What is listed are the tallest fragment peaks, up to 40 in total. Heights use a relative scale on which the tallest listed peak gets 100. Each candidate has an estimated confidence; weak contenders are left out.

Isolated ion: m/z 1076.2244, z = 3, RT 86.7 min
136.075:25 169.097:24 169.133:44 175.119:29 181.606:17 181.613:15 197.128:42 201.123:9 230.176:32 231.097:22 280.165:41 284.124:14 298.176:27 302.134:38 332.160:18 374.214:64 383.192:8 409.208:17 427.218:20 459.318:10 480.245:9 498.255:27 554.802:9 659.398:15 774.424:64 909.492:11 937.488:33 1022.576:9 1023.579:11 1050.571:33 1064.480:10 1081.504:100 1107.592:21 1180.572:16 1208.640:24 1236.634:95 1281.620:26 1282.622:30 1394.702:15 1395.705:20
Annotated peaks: 175.119 is y1 +R; 374.214 is y3 +AQ; 1081.504 is y9; 1180.572 is y10 +V; 1281.620 is y11 +T; 1394.702 is y12 +I; 459.318 is b2 +K(+229.16)T; 659.398 is b4 +AE; 774.424 is b5 +D; 937.488 is b6 +Y; 1050.571 is b7 +L; 1107.592 is b8 +G; 1236.634 is b9 +E; 1064.480 is y9-17; 909.492 is a6; 1022.576 is a7; 1208.640 is a9; 169.097 is internal PA; 169.133 is internal PV-28; 197.128 is internal PV; 201.123 is internal VT; 231.097 is internal TE; 280.165 is internal PVT-18; 284.124 is internal GEP; 298.176 is internal PVT; 302.134 is internal TAE; 332.160 is internal PAY; 383.192 is internal GEPV; 427.218 is internal EPVT; 498.255 is internal PVTEA; 136.075 is Y immonium; 1023.579 is a7 13C; 1282.622 is y11 13C; 1395.705 is y12 13C
Proposed peptides:
1) K(+229.16)TAEDYLGEPVTEAVITVPAYFNDAQR [90%]
2) (+229.16)-KTAEDYLGEPVTEAVITVPAYFNDAQR [10%]
Chemical formula: C142[13C]4H225N34[15N]O47 | Precursor mass error: +3.6 ppm | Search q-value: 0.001 | Observed mass: 3225.651 Da | Order not fixed by the main ion series: K1-T2, A3-E4, P10-V15, P19-D24, A25-Q26

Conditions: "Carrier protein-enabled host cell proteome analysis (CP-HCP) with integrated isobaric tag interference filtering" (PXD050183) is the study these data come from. Source species: Escherichia coli. Recorded for this sample: strain: DH5-alpha; material: cell lysate digest; medium: LB broth. Enzyme: trypsin. Acquired on Orbitrap Fusion with HCD.